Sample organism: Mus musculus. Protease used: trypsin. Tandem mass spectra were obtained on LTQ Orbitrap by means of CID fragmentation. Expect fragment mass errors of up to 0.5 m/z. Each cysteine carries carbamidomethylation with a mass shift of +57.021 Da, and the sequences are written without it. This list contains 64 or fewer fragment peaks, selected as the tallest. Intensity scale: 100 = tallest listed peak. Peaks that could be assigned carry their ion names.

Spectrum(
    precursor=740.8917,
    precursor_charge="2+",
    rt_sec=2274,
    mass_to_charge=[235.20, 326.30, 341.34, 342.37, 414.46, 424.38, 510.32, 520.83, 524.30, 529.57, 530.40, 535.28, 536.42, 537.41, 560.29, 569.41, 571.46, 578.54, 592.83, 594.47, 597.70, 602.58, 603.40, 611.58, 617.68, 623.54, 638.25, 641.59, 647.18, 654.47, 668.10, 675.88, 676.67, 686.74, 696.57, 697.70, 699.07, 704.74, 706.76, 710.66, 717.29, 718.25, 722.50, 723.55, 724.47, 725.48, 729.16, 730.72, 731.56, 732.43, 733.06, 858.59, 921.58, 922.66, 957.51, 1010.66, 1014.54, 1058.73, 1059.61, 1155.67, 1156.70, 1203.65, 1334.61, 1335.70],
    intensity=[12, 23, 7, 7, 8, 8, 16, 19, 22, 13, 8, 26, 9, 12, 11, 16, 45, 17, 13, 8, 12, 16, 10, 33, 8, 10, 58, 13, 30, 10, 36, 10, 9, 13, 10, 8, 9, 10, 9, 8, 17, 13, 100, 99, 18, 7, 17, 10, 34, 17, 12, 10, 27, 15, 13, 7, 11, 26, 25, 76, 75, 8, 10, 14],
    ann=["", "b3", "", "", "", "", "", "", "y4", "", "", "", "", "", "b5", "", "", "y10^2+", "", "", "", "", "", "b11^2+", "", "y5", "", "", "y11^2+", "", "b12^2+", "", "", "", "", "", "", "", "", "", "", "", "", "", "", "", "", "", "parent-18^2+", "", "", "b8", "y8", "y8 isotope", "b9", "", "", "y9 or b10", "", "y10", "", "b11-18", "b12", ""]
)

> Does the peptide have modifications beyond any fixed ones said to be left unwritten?
Nope.

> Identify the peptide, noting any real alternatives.
MGHPHGLQVTYLK, probability 99%

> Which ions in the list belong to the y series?
y4, y5, y8, y10 and y11.

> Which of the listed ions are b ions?
b3, b5, b8, b9, b11 and b12.

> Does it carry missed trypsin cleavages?
No, none.